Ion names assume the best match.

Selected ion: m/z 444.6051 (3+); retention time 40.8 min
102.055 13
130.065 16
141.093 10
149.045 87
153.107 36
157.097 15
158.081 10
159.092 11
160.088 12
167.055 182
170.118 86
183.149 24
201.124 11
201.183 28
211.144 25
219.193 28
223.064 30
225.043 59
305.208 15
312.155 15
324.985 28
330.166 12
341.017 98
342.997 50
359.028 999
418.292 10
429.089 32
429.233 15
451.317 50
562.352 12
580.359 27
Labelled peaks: y1 451.317, y2 580.359, b2 201.124, b3 330.166, b4 429.233, y2-H2O 562.352, b3-H2O 312.155, E immonium 102.055
Peptide call: ISEVPLLEK(+304.21)
Probability correct: 85%
Other candidates: something unlisted (prob. 15%)
Calculated mass: 1330.8015 Da; Source protein: Peptidase S1 and S6 chymotrypsin/Hap (C7M84_019260, A0A3R7QBX6); Residues: 268-276; Taxon: Penaeus vannamei

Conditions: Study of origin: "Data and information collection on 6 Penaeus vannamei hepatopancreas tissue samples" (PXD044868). organism=Penaeus vannamei. The sample: material: hepatopancreas; treatment: white spot syndrome virus infection; time: 12 h post infection. Proteins were proteolysed with trypsin. The measurements were made on Q Exactive HF.